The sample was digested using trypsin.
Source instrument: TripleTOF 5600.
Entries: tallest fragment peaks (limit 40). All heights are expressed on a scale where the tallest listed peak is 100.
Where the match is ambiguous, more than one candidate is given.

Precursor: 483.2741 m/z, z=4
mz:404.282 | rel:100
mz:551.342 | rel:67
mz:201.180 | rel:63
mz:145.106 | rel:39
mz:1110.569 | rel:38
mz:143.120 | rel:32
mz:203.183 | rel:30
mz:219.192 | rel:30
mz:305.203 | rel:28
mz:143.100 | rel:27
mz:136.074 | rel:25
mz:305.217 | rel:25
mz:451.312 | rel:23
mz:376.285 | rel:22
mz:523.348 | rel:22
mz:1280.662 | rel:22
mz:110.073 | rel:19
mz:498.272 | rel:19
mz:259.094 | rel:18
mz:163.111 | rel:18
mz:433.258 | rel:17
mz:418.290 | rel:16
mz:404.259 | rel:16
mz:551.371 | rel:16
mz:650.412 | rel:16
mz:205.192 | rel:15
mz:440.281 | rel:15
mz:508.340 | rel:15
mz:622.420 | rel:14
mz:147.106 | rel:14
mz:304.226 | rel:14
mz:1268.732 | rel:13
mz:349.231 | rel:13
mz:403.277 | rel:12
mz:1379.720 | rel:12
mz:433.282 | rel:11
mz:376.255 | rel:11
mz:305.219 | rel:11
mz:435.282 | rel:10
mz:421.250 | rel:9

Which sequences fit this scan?
#1 (+304.21)-VFVAVDTDRDGK(+304.21) [99%]

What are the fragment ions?
y1	451.312
y2	508.340
y6²⁺	498.272
y7	1110.569
y9	1280.662
y10	1379.720
b1	404.282
b2	551.342
b3	650.412
a1	376.285
a2	523.348
a3	622.420

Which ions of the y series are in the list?
y1, y2, y6, y7, y9 and y10.

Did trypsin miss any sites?
1, on the C-terminal side of R9.